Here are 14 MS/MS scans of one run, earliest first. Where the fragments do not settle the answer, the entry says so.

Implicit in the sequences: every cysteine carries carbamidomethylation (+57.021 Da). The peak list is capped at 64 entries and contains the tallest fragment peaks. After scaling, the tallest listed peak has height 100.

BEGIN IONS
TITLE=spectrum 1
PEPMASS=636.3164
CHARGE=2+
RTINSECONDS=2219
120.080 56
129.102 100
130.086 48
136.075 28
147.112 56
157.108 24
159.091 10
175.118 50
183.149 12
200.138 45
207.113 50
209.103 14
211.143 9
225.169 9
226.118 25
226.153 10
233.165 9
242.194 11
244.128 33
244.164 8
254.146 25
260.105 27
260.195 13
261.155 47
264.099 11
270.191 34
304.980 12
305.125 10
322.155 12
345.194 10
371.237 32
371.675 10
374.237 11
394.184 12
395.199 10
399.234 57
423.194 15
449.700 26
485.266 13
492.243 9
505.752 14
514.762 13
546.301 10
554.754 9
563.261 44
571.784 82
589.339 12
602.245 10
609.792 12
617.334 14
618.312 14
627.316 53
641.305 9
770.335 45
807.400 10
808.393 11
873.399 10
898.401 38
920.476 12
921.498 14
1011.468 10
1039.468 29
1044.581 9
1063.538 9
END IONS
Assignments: 129.102 [y1-H2O+], 399.234 [b3+], 120.080 [imm(F)], 147.112 [y1+], 627.316 [parent-H2O++], 130.086 [y1-NH3+], 261.155 [y2+], 770.335 [b6+], 563.261 [b9++], 898.401 [b7+], 270.191 [b2+], 244.128 [y2-NH3+], 371.237 [a3+], 449.700 [b7++], 617.334 [b5+], 485.266 [y4-NH3+], 589.339 [a5+], 374.237 [y3+], 242.194 [a2+], 873.399 [y7+], 1011.468 [b8+], 546.301 [b4+], 554.754 [b9-NH3++]
Suggested sequence: RIEFAEQINK plus an aluminium ion in place of three protons (+23.958 Da), site not determined (prob. 90%)

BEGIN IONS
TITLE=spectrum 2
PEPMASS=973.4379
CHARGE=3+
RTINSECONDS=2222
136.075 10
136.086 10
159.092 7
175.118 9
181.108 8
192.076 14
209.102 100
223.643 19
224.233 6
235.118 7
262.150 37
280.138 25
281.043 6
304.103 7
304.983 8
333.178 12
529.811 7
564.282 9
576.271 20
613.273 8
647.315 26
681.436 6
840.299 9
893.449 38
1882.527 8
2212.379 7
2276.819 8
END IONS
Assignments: 209.102 [b2+], 262.150 [y2+], 647.315 [b7-H2O+], 280.138 [b3+], 564.282 [b6+], 175.118 [y1+], 181.108 [a2+], 235.118 [internal PH]
Suggested sequence: AHAGQVTCVAASPHKDSVFLSCSEDSR picked at isotope +2 (prob. 70%) or AHAGQ[Deamidated]VTCVAASPHKDSVFLSCSEDSR picked at isotope +1 (prob. 20%)
The extra dalton could be deamidation or an isotope peak.

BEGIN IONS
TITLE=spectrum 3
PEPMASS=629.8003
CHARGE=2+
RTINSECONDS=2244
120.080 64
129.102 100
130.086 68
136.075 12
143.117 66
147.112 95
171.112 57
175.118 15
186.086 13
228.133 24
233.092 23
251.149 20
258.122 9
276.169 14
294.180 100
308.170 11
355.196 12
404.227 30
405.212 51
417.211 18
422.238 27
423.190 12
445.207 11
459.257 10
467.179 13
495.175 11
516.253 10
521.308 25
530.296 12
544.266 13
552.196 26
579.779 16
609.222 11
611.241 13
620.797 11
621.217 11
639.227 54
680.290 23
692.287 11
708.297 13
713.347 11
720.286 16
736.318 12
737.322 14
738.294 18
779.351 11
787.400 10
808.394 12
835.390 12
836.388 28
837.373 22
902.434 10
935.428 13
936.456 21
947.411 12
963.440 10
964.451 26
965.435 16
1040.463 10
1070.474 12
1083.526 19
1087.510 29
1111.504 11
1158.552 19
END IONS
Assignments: 129.102 [y1-H2O+], 294.180 [y2+], 147.112 [y1+], 130.086 [y1-NH3+], 143.117 [a2+], 120.080 [imm(F)], 171.112 [b2+], 639.227 [b7+], 405.212 [y3-NH3+], 404.227 [y3-H2O+], 422.238 [y3+], 552.196 [b6+], 521.308 [y4+], 228.133 [b3+], 837.373 [b9+], 738.294 [b8+], 720.286 [b8-H2O+], 276.169 [y2-H2O+], 186.086 [internal GQ], 467.179 [a5+], 1070.474 [y10-H2O+], 947.411 [b10-H2O+], 495.175 [b5+], 621.217 [b7-H2O+], 620.797 [parent-H2O++]
Suggested sequence: VAGQDGSVVQFK with an aluminium ion in place of three protons (+23.958 Da); the site is not settled (prob. 90%)

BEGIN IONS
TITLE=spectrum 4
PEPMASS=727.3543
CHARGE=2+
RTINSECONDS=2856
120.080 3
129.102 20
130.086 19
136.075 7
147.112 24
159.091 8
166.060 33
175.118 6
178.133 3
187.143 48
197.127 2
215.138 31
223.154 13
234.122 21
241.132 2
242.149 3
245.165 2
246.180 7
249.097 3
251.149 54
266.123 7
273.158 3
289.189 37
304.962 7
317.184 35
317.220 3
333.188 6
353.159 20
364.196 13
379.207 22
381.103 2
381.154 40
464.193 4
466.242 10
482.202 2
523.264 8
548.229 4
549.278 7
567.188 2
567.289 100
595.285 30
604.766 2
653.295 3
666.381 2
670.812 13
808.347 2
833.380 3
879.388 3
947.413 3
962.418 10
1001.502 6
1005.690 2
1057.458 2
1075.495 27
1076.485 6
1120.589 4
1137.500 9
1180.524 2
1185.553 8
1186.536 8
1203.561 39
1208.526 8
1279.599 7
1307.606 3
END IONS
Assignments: 251.149 [b2+], 1203.561 [y10+], 1075.495 [y9+], 147.112 [y1+], 379.207 [b3+], 129.102 [y1-H2O+], 130.086 [y1-NH3+], 670.812 [y11++], 223.154 [a2+], 962.418 [y8+], 1137.500 [b9+], 1186.536 [y10-NH3+], 1185.553 [y10-H2O+], 1208.526 [b10+], 136.075 [imm(Y)], 246.180 [y2+], 1279.599 [a11+], 833.380 [y7+], 317.220 [y3+], 653.295 [y6-NH3+], 1307.606 [b11+], 604.766 [b10++]
Suggested sequence: IHQIEYAMEAVK + a sodium ion in place of a proton (+21.982 Da) (site open) (prob. 90%)

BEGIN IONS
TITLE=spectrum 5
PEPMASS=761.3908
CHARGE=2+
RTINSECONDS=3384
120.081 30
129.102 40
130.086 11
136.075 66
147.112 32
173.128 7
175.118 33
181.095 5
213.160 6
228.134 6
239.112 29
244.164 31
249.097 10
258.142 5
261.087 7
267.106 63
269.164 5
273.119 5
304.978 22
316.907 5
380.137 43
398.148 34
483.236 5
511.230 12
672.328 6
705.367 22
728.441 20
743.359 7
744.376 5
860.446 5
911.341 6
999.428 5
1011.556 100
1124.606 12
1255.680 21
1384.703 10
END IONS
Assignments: 1011.556 [y9+], 267.106 [b2+], 380.137 [b3-H2O+], 398.148 [b3+], 175.118 [y1+], 239.112 [a2+], 1255.680 [y11+], 728.441 [y6+], 511.230 [b4+], 249.097 [b2-H2O+], 483.236 [a4+]
Suggested sequence: HEMLPAN[Deamidated]LIQAQR (prob. 95%)

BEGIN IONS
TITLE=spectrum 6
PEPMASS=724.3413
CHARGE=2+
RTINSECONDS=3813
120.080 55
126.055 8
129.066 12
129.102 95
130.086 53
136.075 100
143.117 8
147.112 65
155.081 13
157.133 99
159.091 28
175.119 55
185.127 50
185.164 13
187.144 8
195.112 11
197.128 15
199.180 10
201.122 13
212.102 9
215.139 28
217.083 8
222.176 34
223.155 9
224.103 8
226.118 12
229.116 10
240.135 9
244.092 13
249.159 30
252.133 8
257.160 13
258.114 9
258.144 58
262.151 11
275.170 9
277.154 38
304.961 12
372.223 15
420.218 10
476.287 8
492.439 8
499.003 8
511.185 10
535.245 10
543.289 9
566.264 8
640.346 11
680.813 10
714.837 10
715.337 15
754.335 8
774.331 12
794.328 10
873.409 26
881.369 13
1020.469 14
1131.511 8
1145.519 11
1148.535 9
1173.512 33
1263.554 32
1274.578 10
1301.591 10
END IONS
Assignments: 157.133 [a2+], 129.102 [y1-H2O+], 147.112 [y1+], 258.144 [y2-NH3+], 120.080 [imm(F)], 130.086 [y1-NH3+], 185.127 [b2+], 1173.512 [b10+], 1263.554 [y10+], 873.409 [y7+], 715.337 [parent-H2O++], 1020.469 [y8+], 257.160 [y2-H2O+], 201.122 [internal LD-CO], 244.092 [internal DQ], 774.331 [y6+], 1145.519 [a10+], 229.116 [internal LD], 275.170 [y2+], 1148.535 [y9+], 1131.511 [y9-NH3+]
Suggested sequence: ALDQFVNFSEQK, carrying a sodium ion in place of a proton (+21.982 Da) at an undetermined site (prob. 90%)

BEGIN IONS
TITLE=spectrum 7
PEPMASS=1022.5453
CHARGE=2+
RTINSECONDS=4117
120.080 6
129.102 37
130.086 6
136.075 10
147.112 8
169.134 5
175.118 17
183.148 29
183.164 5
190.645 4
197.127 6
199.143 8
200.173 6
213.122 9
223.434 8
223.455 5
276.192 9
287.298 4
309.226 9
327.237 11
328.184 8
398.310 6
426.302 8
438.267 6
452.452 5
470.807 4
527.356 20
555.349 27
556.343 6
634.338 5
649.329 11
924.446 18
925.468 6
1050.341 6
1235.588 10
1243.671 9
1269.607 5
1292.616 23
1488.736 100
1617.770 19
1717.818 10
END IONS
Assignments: 1488.736 [y13+], 555.349 [b5+], 1292.616 [y11+], 1617.770 [y14+], 924.446 [y7+], 175.118 [y1+], 327.237 [b3+], 649.329 [y5+], 1235.588 [y10+], 309.226 [b3-H2O+], 199.143 [internal VV], 328.184 [internal VVE], 426.302 [b4+], 200.173 [a2+], 120.080 [imm(F)], 398.310 [a4+], 197.127 [internal PV], 169.134 [internal PV-CO]
Suggested sequence: KVVVEPVGPVDFQPETFR picked at isotope +1 (prob. 90%)

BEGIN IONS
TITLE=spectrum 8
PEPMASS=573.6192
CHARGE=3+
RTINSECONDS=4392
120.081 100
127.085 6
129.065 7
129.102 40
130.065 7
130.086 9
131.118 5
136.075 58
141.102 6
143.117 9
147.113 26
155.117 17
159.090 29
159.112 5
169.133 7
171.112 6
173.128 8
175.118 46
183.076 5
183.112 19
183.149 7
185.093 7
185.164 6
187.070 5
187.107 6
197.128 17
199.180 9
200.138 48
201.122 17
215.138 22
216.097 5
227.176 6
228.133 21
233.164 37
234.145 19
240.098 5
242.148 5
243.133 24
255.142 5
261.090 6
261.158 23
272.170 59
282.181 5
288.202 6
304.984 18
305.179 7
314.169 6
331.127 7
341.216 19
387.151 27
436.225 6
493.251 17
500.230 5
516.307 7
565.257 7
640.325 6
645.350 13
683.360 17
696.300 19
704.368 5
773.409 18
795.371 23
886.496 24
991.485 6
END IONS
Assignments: 200.138 [a2+], 129.102 [y1-H2O+], 387.151 [internal PSSD], 147.113 [y1+], 795.371 [y7+], 228.133 [b2+], 341.216 [b3+], 696.300 [y6+], 234.145 [y2+], 130.086 [y1-NH3+], 565.257 [y5+], 305.179 [y3+], 991.485 [y9+], 436.225 [y4+]
Suggested sequence: NLLPSSDPVVMEMASK picked at isotope +1 (prob. 99%)

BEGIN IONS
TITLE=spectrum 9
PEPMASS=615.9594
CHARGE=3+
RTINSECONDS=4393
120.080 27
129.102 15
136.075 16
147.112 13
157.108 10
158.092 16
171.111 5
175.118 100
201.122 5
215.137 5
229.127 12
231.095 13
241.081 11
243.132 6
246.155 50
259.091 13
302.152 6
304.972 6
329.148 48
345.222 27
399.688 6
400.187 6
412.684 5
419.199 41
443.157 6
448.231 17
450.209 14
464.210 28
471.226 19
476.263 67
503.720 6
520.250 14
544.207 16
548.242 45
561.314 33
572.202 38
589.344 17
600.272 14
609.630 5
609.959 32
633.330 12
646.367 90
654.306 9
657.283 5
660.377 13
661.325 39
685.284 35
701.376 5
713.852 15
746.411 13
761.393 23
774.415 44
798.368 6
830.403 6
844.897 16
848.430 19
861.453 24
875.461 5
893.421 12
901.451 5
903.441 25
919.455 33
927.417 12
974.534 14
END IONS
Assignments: 175.118 [y1+], 646.367 [y6+], 476.263 [y4+], 246.155 [y2+], 419.199 [b3+], 572.202 [b4+], 685.284 [b5+], 919.455 [y9+], 609.959 [parent-H2O+++], 464.210 [b7++], 120.080 [imm(F)], 345.222 [y3+], 761.393 [y7+], 848.430 [y8+], 589.344 [y5+], 544.207 [a4+], 158.092 [y1-NH3+], 927.417 [b7+], 229.127 [y2-NH3+], 157.108 [y1-H2O+], 302.152 [internal GIM], 798.368 [b6+], 400.187 [b6++ iso1], 399.688 [b6++], 243.132 [internal LE], 901.451 [y9-H2O+], 215.137 [internal LE-CO], 171.111 [internal GI]
Suggested sequence: RFDEILEASDGIMVAR, carrying an aluminium ion in place of three protons (+23.958 Da) at an undetermined site (prob. 90%)

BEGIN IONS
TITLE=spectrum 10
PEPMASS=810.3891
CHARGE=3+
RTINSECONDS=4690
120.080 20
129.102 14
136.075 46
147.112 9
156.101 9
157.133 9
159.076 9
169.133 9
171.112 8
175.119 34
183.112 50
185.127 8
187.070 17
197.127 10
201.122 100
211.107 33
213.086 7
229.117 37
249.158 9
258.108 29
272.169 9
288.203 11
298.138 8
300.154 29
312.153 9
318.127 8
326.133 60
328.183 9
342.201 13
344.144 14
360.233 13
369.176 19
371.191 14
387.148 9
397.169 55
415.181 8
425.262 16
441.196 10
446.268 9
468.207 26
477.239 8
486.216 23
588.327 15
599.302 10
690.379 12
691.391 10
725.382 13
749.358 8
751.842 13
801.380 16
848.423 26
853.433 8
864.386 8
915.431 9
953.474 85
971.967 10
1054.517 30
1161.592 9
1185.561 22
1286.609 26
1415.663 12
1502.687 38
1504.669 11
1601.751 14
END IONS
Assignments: 201.122 [a2+], 953.474 [y7+], 326.133 [b3-H2O+], 397.169 [b4-H2O+], 136.075 [imm(Y)], 1502.687 [y12+], 229.117 [b2+], 175.119 [y1+], 211.107 [b2-H2O+], 1054.517 [y8+], 258.108 [internal DAA], 300.154 [internal ALD], 468.207 [b5-H2O+], 1286.609 [y10+], 486.216 [b5+], 1185.561 [y9+], 187.070 [internal DA], 425.262 [y3+], 801.380 [y13++], 588.327 [y4+], 344.144 [b3+], 371.191 [internal DAAL], 1601.751 [y13+], 751.842 [y12++], 342.201 [internal LDI], 725.382 [y5+], 1415.663 [y11+], 288.203 [y2+], 971.967 [y16++], 599.302 [b6+], 915.431 [y15++], 157.133 [internal AL-CO], 328.183 [internal DIV], 159.076 [internal DA-CO], 477.239 [y7++], 415.181 [b4+], 185.127 [internal AL], 318.127 [internal SET]
Suggested sequence: EVDAALDIVSETMTPMHYHLR picked at isotope +1 (prob. 99%)

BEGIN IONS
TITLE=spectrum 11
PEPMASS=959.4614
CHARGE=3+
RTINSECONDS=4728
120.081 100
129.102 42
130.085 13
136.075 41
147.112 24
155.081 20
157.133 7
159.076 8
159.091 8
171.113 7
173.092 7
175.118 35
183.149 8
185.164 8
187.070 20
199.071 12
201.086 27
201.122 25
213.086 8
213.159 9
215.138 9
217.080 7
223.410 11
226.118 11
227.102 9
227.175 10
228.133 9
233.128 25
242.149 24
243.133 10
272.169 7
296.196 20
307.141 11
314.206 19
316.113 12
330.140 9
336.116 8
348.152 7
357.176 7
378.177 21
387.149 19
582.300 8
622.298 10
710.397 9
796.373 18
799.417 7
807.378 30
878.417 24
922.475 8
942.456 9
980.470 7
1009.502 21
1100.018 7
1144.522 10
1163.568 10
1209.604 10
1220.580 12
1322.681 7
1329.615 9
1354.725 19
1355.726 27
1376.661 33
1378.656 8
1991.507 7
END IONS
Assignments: 120.081 [imm(F)], 136.075 [imm(Y)], 175.118 [y1+], 201.086 [b2+], 1009.502 [y8+], 296.196 [internal ITV-H2O], 314.206 [internal ITV], 243.133 [y3++], 1209.604 [y10+], 330.140 [b3-H2O+], 710.397 [y5+], 582.300 [y4+], 922.475 [y7+], 173.092 [a2+], 348.152 [b3+]
Suggested sequence: EAFSELDM[Oxidation]TGDVLQITVSPDKPYFR picked at isotope +2 (prob. 85%) or EAFSELDM[Oxidation]TGDVLQ[Deamidated]ITVSPDKPYFR picked at isotope +1 (prob. 5%)
The extra dalton could be deamidation or an isotope peak.

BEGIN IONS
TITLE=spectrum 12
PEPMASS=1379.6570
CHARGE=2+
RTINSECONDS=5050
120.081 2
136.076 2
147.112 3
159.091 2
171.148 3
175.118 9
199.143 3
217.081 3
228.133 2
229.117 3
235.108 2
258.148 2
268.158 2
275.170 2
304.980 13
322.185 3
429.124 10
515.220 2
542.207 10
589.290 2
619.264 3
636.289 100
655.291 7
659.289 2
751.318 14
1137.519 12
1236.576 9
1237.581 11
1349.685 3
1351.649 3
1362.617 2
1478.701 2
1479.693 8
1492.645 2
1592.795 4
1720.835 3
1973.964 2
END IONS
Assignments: 636.289 [y5+], 751.318 [y6+], 1137.519 [y9+], 1237.581 [y10+ iso1], 175.118 [y1+], 1236.576 [y10+], 1479.693 [y12+ iso1], 171.148 [a2+], 199.143 [b2+], 1349.685 [y11+], 217.081 [internal ES], 619.264 [y5-NH3+], 229.117 [internal VE], 322.185 [y2+], 659.289 [b6+], 1478.701 [y12+], 136.076 [imm(Y)], 120.081 [imm(F)]
Suggested sequence: VVESEDYSQQLEIVCLIDPGCFR picked at isotope +2 (prob. 75%) or VVESEDYSQQ[Deamidated]LEIVCLIDPGCFR picked at isotope +1 (prob. 15%)
The extra dalton could be deamidation or an isotope peak.

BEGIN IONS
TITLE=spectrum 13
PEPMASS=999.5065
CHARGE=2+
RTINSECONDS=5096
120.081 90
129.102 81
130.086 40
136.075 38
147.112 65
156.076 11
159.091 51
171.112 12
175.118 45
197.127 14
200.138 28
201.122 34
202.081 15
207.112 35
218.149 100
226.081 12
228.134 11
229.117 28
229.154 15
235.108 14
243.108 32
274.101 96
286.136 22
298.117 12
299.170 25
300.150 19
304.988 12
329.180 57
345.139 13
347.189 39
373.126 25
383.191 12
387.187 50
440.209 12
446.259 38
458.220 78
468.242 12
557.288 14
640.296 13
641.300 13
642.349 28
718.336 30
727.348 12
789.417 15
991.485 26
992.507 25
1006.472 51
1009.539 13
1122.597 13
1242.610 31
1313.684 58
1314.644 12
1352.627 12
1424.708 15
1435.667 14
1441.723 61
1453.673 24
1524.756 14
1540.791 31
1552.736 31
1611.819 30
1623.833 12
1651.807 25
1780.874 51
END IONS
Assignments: 218.149 [y2+], 274.101 [b3+], 120.081 [imm(F)], 129.102 [y1-H2O+], 458.220 [b5+], 147.112 [y1+], 1441.723 [y13+], 1313.684 [y12+], 329.180 [y3-H2O+], 1780.874 [b17+], 1006.472 [b10+], 387.187 [b4+], 130.086 [y1-NH3+], 347.189 [y3+], 446.259 [y4+], 201.122 [y2-NH3+], 1552.736 [b15+], 1540.791 [y14+], 1242.610 [y11+], 1611.819 [y15+], 229.117 [internal VE], 200.138 [y2-H2O+], 1651.807 [b16+], 299.170 [internal AVQ], 1453.673 [b14+], 1424.708 [y13-NH3+], 1524.756 [a15+], 1435.667 [b14-H2O+], 557.288 [b6+], 171.112 [internal AV], 440.209 [b5-H2O+], 1352.627 [b13+], 228.134 [internal VQ]
Suggested sequence: SGELAVQALDQFATVVEAK with a sodium ion in place of a proton (+21.982 Da); the site is not settled (prob. 90%)

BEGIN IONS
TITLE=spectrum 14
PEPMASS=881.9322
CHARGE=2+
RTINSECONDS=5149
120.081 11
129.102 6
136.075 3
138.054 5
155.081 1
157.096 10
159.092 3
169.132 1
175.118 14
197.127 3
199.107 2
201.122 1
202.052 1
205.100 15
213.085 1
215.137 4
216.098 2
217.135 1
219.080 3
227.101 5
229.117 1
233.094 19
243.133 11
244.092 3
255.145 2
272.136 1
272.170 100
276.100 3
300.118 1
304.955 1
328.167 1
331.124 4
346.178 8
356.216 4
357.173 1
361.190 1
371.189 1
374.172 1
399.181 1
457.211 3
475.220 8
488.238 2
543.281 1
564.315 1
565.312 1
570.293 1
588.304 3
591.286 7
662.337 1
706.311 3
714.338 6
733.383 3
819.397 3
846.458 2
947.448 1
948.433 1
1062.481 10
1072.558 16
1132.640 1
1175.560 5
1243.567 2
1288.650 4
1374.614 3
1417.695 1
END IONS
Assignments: 272.170 [y2+], 233.094 [b2+], 205.100 [a2+], 175.118 [y1+], 243.133 [internal LE], 120.081 [imm(F)], 1062.481 [y9+], 346.178 [b3+], 475.220 [b4+], 591.286 [y5+], 1175.560 [y10+], 215.137 [internal LE-CO], 356.216 [internal LEL], 1288.650 [y11+], 588.304 [b5+], 706.311 [y6+], 819.397 [y7+], 457.211 [b4-H2O+], 244.092 [internal N[Deamidated]Q], 255.145 [y2-NH3+], 216.098 [internal N[Deamidated]Q-CO], 947.448 [y8+], 1417.695 [y12+], 374.172 [internal MLE], 357.173 [internal IN[Deamidated]Q], 328.167 [b3-H2O+], 570.293 [b5-H2O+], 213.085 [internal DP], 229.117 [internal IN[Deamidated]], 201.122 [internal IN[Deamidated]-CO]
Suggested sequence: TMLELIN[Deamidated]QLDGFDPR (prob. 95%) or TMLELINQ[Deamidated]LDGFDPR (prob. 5%)
Too few site-determining ions to place the modification firmly.

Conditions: organism=Mus musculus. Proteomic profiling of mouse male germ cells isolated at nine sub-stages of spermatogenesis, from spermatogonia through meiosis to round spermatids. Each sample's peptides were split into five high-pH fractions and each fraction was analysed three times. Experimental condition: material: male germ cells; fraction: fraction 2. The proteins were cleaved with trypsin. Mass spectrometer Q Exactive HF, fragmentation HCD.